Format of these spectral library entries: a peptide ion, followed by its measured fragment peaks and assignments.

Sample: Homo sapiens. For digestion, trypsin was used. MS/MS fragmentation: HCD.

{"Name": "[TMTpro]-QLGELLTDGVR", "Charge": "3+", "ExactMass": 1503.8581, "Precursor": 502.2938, "ms2": [[110.071, 87], [115.087, 29], [120.081, 136], [157.133, 30], [158.092, 124, "y1-NH3"], [159.076, 28, "internal GE-CO"], [170.045, 63], [171.077, 29], [175.119, 294, "y1"], [186.087, 49], [187.071, 218, "internal GE"], [195.088, 53], [197.129, 48, "internal LT-H2O"], [198.087, 40], [199.180, 52], [201.124, 37], [203.144, 57], [215.139, 64, "internal LT"], [217.141, 56], [226.119, 27], [227.752, 78], [229.119, 38], [230.114, 51], [230.171, 39], [243.133, 33, "internal EL"], [244.165, 28], [250.152, 58], [258.109, 30], [273.683, 41], [274.104, 49, "internal TDG"], [282.144, 38, "internal LGE-H2O"], [296.172, 37], [300.156, 87, "internal LGE"], [302.194, 55], [305.216, 134, "tag ion"], [314.181, 67, "y3-NH3"], [321.682, 41, "y6-H2O 2+"], [322.242, 83], [329.198, 31], [331.209, 880, "y3"], [331.694, 35], [337.712, 98], [342.705, 46], [351.710, 164], [360.224, 181], [360.715, 105], [362.238, 38], [390.306, 48], [403.280, 64], [405.279, 137, "a1"], [415.739, 47], [417.297, 29], [418.300, 312], [429.210, 59, "y4-NH3"], [432.270, 43], [433.274, 999, "b1"], [446.235, 145, "y4"], [451.321, 39], [453.255, 120], [487.322, 82], [489.338, 33], [499.297, 97], [504.333, 35], [505.333, 168], [517.368, 54], [518.364, 48, "a2"], [522.357, 39], [529.273, 67, "y5-H2O"], [530.257, 34, "y5-NH3"], [534.322, 32], [546.358, 325, "b2"], [547.283, 595, "y5"], [557.267, 106], [573.334, 41], [588.405, 39], [591.380, 46], [601.363, 56], [603.380, 457, "b3"], [618.371, 39], [619.375, 360], [642.356, 272, "y6-H2O"], [660.367, 402, "y6"], [660.435, 27], [692.426, 34], [702.413, 92], [704.426, 224, "a4"], [719.434, 30], [720.424, 166], [731.423, 27], [732.422, 976, "b4"], [755.439, 117, "y7-H2O"], [773.452, 156, "y7"], [817.512, 50, "a5"], [845.505, 175, "b5"], [848.484, 80], [884.482, 40, "y8-H2O"], [902.489, 40, "y8"], [905.501, 158], [941.504, 45, "y9-H2O"], [959.520, 33, "y9"]]}
Conf.: 99%

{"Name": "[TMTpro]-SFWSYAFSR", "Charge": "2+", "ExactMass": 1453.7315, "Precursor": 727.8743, "ms2": [[115.087, 43], [120.081, 91, "imm. F"], [136.076, 180, "imm. Y"], [143.735, 40], [143.846, 49], [158.093, 57, "y1-NH3"], [175.119, 186, "y1"], [184.959, 34], [215.010, 41], [227.748, 134], [245.125, 114, "y2-NH3"], [392.194, 70, "y3-NH3"], [392.248, 83, "b1"], [636.365, 51], [643.323, 46, "y5"], [664.361, 71], [786.740, 40], [794.419, 97, "b4-H2O"], [812.426, 71, "b4"], [916.423, 63, "y7"], [975.486, 51, "b5"], [1046.532, 73, "b6"], [1162.989, 51], [1275.585, 78], [1276.585, 194], [1292.599, 225], [1293.602, 840], [1294.599, 999], [1296.777, 50], [1300.627, 97], [1323.592, 54]]}
Conf.: 99%

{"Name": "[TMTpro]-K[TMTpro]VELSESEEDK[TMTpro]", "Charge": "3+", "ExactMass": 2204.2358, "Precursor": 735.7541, "ms2": [[179.171, 65], [227.749, 74], [230.172, 613], [232.179, 144], [233.182, 208], [305.216, 407, "tag ion"], [369.265, 187, "b1 2+"], [388.290, 200], [404.800, 65], [418.798, 100, "b2 2+"], [451.322, 805, "y1"], [469.322, 98], [483.319, 444, "b3 2+"], [483.820, 453, "b3 2+ isotope"], [526.365, 100], [539.862, 237, "b4 2+"], [540.362, 254, "b4 2+ isotope"], [566.348, 356, "y2"], [576.383, 75], [577.382, 99], [581.396, 80], [582.400, 93], [583.372, 122, "b5 2+"], [583.878, 169, "b5 2+ isotope"], [633.899, 71], [634.403, 127], [639.393, 68], [647.900, 171, "b6 2+"], [648.400, 308], [676.452, 67], [680.465, 86], [691.416, 114, "b7 2+"], [695.391, 353, "y3"], [730.084, 112, "precursor-NH3 3+"], [737.524, 143, "b1"], [742.441, 79], [755.937, 68, "b8 2+"], [756.437, 171], [804.495, 72], [805.496, 111], [808.503, 69], [809.505, 88], [810.509, 118], [820.957, 148], [824.430, 168, "y4"], [877.972, 99, "b10 2+"], [878.472, 293], [887.476, 72], [911.465, 418, "y5"], [918.578, 83], [922.593, 120], [951.522, 159], [965.629, 119, "b3"], [966.638, 128, "b3 isotope"], [987.547, 93], [989.046, 170], [1014.057, 65], [1014.555, 186], [1016.558, 172], [1022.571, 267], [1023.064, 757], [1025.565, 999], [1040.498, 114], [1041.511, 129], [1078.714, 88, "b4"], [1127.542, 229, "y7"], [1128.542, 305, "y7 isotope"], [1134.660, 74], [1138.661, 78], [1140.672, 84], [1240.619, 134, "y8"], [1241.621, 189, "y8 isotope"], [1295.792, 76], [1369.672, 117, "y9"], [1370.669, 193, "y9 isotope"], [1468.738, 85, "y10"], [1469.734, 223], [1594.788, 108], [1595.798, 137], [1597.813, 94], [1599.800, 151], [1600.808, 185], [1746.912, 65], [1755.945, 71], [1819.953, 75], [1821.961, 109], [1865.971, 76], [1873.977, 64], [1875.975, 84], [1877.982, 86], [1881.993, 120], [1883.974, 292], [1890.992, 163], [1891.992, 288], [1893.995, 298], [1896.005, 364]]}
Conf.: 99%